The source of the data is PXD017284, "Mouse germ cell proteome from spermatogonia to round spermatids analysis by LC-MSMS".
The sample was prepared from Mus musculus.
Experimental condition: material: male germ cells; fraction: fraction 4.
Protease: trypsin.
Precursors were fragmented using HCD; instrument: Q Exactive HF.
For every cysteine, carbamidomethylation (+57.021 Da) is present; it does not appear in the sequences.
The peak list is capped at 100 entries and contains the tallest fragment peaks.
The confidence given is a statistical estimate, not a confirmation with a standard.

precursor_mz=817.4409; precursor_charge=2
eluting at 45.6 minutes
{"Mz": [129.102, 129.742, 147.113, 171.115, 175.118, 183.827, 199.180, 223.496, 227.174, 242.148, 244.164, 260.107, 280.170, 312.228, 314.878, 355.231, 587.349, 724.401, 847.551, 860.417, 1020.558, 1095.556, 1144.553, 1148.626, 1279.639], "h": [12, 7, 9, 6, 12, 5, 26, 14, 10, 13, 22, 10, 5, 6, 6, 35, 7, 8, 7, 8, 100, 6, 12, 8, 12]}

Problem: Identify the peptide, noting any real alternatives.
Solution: LLQMQPAQHGEIIR
Estimated confidence: secure

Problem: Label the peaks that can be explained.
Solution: 175.118: y1, 199.180: a2, 227.174: b2, 242.148: LQ internal, 260.107: QM internal, 355.231: b3, 587.349: y5, 724.401: y6, 1020.558: y9, 1148.626: y10, 1279.639: y11